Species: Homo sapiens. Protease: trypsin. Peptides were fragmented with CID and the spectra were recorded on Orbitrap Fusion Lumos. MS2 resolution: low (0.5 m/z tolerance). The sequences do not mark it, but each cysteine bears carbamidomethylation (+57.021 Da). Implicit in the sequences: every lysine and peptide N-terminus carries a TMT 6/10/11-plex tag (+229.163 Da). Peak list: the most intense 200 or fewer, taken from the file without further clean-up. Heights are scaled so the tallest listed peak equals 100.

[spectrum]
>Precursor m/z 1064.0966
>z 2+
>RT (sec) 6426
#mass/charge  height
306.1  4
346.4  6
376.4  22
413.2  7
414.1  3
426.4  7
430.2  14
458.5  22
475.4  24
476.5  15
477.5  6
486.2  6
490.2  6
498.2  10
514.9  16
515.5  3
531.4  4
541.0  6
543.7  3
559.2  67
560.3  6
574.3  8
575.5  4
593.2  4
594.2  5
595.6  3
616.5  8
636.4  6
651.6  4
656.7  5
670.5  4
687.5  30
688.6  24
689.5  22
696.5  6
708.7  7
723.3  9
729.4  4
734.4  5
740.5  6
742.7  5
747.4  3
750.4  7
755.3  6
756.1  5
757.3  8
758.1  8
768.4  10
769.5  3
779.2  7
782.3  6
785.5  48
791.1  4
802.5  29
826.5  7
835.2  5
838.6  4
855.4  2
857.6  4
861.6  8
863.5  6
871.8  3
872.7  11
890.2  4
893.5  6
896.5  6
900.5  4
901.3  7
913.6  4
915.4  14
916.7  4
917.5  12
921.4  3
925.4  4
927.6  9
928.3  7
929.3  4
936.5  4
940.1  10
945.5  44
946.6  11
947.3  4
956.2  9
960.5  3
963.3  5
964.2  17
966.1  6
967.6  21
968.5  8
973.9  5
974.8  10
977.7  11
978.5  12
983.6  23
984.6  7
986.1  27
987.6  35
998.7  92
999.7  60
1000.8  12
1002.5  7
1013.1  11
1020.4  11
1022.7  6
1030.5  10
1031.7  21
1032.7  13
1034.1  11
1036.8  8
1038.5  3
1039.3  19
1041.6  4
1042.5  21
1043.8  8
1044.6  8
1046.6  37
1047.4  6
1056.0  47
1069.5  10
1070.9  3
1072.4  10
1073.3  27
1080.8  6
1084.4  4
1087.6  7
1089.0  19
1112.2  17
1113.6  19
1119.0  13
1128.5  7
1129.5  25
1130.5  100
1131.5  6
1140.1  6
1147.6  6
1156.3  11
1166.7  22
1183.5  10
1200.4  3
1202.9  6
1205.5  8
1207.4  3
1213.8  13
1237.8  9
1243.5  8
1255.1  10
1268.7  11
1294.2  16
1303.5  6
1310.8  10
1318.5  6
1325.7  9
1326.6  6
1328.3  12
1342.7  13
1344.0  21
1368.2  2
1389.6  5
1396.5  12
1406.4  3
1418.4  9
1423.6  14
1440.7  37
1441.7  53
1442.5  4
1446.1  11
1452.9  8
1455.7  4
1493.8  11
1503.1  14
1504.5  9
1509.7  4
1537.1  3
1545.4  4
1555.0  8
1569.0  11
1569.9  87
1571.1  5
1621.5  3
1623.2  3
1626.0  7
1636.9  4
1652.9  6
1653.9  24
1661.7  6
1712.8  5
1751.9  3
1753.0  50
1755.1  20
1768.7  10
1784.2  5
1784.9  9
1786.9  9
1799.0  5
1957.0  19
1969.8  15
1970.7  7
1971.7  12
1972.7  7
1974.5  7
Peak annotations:
mz,ion
376.4,y(1) +K
475.4,y(2) +V
574.3,y(3) +V
687.5,y(4) +L
802.5,y(5) +D
998.7,y(7) +PV
1069.5,y(8) +A
1342.7,y(10) +CL
1569.0,y(12) +PE
559.2,b(3) +NNT
785.5,b(5) +PE
945.5,b(6) +C
1129.5,b(8) +LA
1325.7,b(10) +PV
1440.7,b(11) +D
1751.9,b(14) +LVV
670.5,y(4)-NH3
768.4,b(5)-NH3
928.3,b(6)-NH3
1423.6,b(11)-NH3
430.2,a(2)
531.4,a(3)
917.5,a(6)
458.5,b(2) or y(2)-NH3
1056.0,prec-NH3++
560.3,b(3) 13C
769.5,b(5)-NH3 13C
929.3,b(6)-NH3 13C
946.6,b(6) 13C
999.7,y(7) 13C
1326.6,b(10) 13C
Best hit: NNTPECLAPVDLVVK (99%)
Mods: only the fixed ones | Formula: C88[13C]8H161N21[15N]2O28S | Intensity explained: 28% | Backbone bonds with an ion: 10 of 14 | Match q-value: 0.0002 | Species: Homo sapiens | Measured neutral mass: 2126.179 Da